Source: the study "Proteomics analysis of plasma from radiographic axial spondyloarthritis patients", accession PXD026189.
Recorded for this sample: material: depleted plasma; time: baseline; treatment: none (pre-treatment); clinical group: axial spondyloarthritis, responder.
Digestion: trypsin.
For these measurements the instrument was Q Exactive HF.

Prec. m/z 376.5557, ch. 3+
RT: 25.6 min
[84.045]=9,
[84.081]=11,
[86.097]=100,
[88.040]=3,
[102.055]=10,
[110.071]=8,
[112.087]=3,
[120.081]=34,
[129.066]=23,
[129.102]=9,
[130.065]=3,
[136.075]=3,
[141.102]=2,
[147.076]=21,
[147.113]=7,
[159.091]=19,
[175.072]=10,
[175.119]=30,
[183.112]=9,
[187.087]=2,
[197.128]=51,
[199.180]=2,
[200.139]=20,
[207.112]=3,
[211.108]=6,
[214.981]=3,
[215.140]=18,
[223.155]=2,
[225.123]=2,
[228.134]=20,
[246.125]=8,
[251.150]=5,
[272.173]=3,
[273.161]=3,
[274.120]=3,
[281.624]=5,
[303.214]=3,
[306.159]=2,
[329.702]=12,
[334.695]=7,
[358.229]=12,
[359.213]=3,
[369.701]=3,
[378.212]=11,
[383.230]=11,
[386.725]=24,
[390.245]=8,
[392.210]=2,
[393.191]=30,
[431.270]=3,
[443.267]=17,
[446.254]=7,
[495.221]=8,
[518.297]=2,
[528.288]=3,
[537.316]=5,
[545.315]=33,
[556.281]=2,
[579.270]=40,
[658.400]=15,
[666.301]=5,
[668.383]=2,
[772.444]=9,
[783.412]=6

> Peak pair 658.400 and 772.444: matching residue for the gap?
Gap of 114.044 observed, consistent with residue mass 114.043 for asparagine (N).

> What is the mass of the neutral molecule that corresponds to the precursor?
1126.645 Da = 3 × (m/z − 1.00728).

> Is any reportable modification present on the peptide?
None to report.

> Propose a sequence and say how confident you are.
EILNINQKR (confidence 99%)

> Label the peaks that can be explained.
imm(E-H2O)	84.045
imm(K-NH3)	84.081
imm(L/I)	86.097
a1	102.055
imm(R-NH3)	112.087
y1	175.119
a2	215.140
b2-H2O	225.123
y4²⁺	273.161
y2	303.214
y5²⁺	329.702
y6-NH3²⁺	378.212
y6²⁺	386.725
y3	431.270
y7²⁺	443.267
y4-NH3	528.288
y4	545.315
y5	658.400
y6	772.444

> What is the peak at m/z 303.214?
m/z 303.214 is y2: the last 2 residues (KR), charge 1+.

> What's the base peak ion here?
m/z 86.097 represents imm(L/I), namely the immonium ion of leucine or isoleucine.